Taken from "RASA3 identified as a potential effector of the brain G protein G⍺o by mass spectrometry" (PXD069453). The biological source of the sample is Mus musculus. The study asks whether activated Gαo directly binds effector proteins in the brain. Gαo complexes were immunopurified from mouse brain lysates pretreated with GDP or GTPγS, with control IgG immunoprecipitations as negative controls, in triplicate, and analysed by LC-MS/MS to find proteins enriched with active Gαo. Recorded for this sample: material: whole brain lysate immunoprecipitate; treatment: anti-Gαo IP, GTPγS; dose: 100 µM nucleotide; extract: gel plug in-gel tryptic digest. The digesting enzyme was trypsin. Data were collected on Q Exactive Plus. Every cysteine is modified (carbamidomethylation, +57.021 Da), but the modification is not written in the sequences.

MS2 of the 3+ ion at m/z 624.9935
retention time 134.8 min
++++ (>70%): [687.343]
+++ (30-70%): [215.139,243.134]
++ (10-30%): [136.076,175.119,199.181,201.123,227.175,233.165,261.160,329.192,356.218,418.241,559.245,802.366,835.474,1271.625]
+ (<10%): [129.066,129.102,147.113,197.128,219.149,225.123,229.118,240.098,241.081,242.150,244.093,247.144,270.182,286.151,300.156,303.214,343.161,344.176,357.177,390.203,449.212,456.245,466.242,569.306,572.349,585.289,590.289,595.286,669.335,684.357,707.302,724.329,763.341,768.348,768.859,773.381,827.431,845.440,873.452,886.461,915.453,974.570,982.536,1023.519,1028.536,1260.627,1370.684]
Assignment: IELFVGGELIDPGDDRK - very strong
Mods: none | Theoretical neutral mass: 1871.9629 Da | Mass error: -2.3 ppm | Intensity explained: 69% | Bond coverage: 12 of 16 | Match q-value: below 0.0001 | Protein match: Ubiquitin carboxyl-terminal hydrolase 9X (Usp9x, P70398) | Precursor neutral mass: 1871.959 Da | Order not fixed by the main ion series: I1-E2, G6-E8, G13-D14
Fragment annotation: 687.34 y6, 243.13 b2, 215.14 a2, 802.37 y7, 199.18 internal LI-CO, 261.16 internal LF, 233.17 internal LF-CO, 418.24 y3, 356.22 b3, 227.18 internal LI, 201.12 internal ID-CO, 1271.63 y12, 357.18 internal GGEL, 303.21 y2, 244.09 internal GGE, 219.15 internal FV-CO, 915.45 y8, 1028.54 y9, 590.29 y5, 344.18 y6++, 129.10 y1-H2O, 343.16 internal VGGE, 225.12 b2-H2O, 300.16 internal GEL, 845.44 b8, 229.12 internal ID, 247.14 internal FV, 669.34 y6-H2O, 827.43 b8-H2O, 390.20 internal ELF, 1370.68 y13, 147.11 y1